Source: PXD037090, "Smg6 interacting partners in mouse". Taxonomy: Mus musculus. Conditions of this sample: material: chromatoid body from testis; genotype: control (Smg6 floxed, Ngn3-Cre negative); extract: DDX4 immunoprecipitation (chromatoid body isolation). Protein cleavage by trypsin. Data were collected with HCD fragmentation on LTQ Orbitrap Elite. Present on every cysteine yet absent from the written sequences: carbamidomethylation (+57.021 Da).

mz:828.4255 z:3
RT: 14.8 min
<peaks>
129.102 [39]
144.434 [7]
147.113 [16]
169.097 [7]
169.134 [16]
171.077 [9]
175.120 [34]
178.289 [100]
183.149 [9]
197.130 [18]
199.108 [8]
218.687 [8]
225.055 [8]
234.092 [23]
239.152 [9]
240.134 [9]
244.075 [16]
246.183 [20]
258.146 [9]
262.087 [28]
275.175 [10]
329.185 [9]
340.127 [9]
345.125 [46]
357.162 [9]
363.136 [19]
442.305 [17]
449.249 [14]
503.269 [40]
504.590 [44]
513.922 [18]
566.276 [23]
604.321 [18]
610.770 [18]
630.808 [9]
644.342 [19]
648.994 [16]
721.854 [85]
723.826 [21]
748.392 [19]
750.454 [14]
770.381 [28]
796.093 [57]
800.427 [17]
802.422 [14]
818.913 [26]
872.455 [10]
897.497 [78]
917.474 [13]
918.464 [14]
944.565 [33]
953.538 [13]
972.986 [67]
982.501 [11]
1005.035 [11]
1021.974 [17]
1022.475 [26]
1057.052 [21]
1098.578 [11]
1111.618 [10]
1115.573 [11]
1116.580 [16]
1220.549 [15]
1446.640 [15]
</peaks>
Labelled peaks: y8 897.497; b3-H2O 345.125; y4 503.269; y1-H2O 129.102; b2 262.087; a2 234.092; b3 363.136; y5 604.321; y7 800.427; b2-H2O 244.075; y1 147.113; y8^2+ 449.249; b18-NH3^2+ 982.501; y20^2+ 1111.618; y2 275.175; PMQ internal 357.162; y2-NH3 258.146; TIN internal 329.185
Interpretation: CTTINLTQKPDAKDPPVTPMQK (fairly high, 90%)
Mods: only the fixed ones
Elemental formula: C106H179N29O35S2
Precursor mass error: -0.5 ppm
Cleavages seen: 8 of 21
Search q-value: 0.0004
Source protein: BTB/POZ domain-containing protein KCTD19 (Kctd19, Q562E2)
Species: Mus musculus
Neutral mass: 2482.255 Da
Stretches of unproven order: C1-T2, I4-D14, P16-V17, P19-M20